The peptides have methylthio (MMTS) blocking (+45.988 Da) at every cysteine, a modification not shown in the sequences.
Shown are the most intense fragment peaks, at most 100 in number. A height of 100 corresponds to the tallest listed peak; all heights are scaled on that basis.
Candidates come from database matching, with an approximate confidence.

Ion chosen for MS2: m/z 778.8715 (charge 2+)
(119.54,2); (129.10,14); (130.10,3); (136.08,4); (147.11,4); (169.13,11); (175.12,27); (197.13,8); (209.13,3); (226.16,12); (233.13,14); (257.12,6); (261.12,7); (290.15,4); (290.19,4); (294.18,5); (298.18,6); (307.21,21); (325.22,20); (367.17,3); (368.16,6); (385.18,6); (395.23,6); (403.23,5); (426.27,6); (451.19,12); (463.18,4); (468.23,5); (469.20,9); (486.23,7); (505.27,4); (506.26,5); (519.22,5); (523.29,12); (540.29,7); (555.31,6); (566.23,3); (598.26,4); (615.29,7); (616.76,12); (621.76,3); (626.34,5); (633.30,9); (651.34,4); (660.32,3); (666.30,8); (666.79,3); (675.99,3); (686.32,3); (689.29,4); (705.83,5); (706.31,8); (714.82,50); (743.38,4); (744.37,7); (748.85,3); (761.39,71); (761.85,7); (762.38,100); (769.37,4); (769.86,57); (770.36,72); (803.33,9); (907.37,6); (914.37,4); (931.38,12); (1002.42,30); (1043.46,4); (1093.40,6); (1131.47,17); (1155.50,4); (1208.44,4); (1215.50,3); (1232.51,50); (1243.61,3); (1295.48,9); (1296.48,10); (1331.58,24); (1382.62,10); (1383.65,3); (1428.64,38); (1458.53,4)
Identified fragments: [(175.12, "y1 +R"), (290.15, "y2 +D"), (403.23, "y3 +L"), (540.29, "y4 +H"), (689.29, "y5 +C"), (803.33, "y6 +N"), (931.38, "y7 +Q"), (1002.42, "y8 +A"), (1131.47, "y9 +E"), (566.23, "y9++"), (1232.51, "y10 +T"), (616.76, "y10++"), (1331.58, "y11 +V"), (666.30, "y11++"), (1428.64, "y12 +P"), (714.82, "y12++"), (226.16, "b2 +KP"), (325.22, "b3 +V"), (426.27, "b4 +T"), (555.31, "b5 +E"), (626.34, "b6 +A"), (1382.62, "b12"), (914.37, "y7-NH3"), (1215.50, "y10-NH3"), (705.83, "y12-H2O++"), (706.31, "y12-NH3++"), (209.13, "b2-NH3"), (307.21, "b3-H2O"), (769.86, "p-H2O++"), (770.36, "p-NH3++"), (169.13, "int. PV-CO"), (197.13, "int. PV"), (298.18, "int. PVT")]
Proposed sequence: KPVTEAQNCHLDR (near certain, 99%)
Chemical formula: C63H105N21O21S2; Theoretical neutral mass: 1555.7235 Da; Mass error: +3.2 ppm; Cleavages seen: 12 of 12; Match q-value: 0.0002; Residues whose order the peaks leave open: none

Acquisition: The biological source of the sample is Rattus norvegicus. Protease: trypsin. The mass spectrometer used was Orbitrap Exploris 480, with HCD as the fragmentation method.